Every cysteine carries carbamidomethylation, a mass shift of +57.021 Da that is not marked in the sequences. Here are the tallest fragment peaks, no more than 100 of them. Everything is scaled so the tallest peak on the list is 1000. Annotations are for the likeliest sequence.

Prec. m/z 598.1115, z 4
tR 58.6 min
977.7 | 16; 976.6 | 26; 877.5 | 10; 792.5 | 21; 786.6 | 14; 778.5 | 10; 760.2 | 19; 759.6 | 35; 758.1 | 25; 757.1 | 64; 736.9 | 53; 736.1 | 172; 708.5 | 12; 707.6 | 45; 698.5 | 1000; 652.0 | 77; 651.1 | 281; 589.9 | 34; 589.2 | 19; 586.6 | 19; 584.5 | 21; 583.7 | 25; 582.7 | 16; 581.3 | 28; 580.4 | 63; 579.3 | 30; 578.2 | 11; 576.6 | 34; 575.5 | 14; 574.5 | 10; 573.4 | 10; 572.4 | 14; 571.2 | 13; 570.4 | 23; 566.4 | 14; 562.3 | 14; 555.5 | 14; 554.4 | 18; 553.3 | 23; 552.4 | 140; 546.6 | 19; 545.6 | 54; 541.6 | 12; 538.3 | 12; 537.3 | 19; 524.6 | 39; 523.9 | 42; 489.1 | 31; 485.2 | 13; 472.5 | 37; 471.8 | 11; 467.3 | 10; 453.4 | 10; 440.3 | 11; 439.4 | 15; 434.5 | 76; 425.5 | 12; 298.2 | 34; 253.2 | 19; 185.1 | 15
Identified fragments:
- y11²⁺, 651.1
- y12²⁺ +L, 707.6
- y13²⁺ +V, 757.1
- y20³⁺, 736.1
- y21³⁺ +A, 759.6
- b3 +LAI, 298.2
- b10, 976.6
- b10²⁺, 489.1
- b11²⁺ +L, 545.6
- y19³⁺ or y12-H2O²⁺, 698.5
- b10 iso1, 977.7
Rank 1: LAIPAAKLVVLPYQMLLHAATR
Confidence in the match: 90%
Not ruled out: n/a
Modifications: none; Error: +3.7 ppm; Backbone bonds with an ion: 6 of 21; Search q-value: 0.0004; Stretches of unproven order: P4-V9, P12-R22

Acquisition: Conditions of this sample: run type: standard; material: synthetic tryptic peptide pool. The instrument in this experiment was Orbitrap Fusion ETD; ions were fragmented by CID. Low-resolution MS/MS; allow 0.5 m/z on fragment masses. Source: synthetic peptides.